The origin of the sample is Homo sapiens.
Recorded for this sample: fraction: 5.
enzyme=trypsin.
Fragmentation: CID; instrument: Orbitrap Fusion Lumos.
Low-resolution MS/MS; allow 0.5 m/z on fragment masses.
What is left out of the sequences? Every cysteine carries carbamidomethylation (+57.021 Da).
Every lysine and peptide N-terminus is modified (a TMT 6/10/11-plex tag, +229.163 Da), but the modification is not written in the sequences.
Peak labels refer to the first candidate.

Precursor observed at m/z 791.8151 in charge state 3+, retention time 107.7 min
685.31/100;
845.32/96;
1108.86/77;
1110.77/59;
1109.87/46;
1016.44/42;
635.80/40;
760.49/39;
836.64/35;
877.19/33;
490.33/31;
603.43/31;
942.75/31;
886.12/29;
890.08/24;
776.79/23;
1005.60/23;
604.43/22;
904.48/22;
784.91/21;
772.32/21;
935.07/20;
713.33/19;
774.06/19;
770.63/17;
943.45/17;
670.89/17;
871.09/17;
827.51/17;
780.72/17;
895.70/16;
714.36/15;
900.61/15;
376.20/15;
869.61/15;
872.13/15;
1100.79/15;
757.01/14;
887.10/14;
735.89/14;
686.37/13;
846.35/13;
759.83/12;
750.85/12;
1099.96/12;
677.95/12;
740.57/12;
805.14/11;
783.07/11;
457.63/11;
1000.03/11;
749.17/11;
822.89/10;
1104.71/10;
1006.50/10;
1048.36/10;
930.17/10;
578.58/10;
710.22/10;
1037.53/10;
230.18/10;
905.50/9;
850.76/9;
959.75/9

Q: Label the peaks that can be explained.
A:
* 376.20 = y1 +K
* 490.33 = y2 +N
* 603.43 = y3 +I
* 904.48 = y6 +DSV
* 1005.60 = y7 +T
* 1104.71 = y8 +V
* 845.32 = y11^2+ +KLN
* 1016.44 = y14^2+ +NLD
* 578.58 = b6^2+
* 635.80 = b7^2+ +N
* 836.64 = b11^2+
* 886.12 = b12^2+ +V
* 942.75 = b13^2+ +I
* 827.51 = b11-H2O^2+
* 877.19 = b12-H2O^2+
* 685.31 = b8^2+ or b4
* 905.50 = y6 iso1
* 1006.50 = y7 iso1

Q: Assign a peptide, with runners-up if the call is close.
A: INLDKLNVTDSVINK
Probability: 99%
Other contenders: none

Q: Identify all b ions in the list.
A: b6, b7, b11, b12 and b13.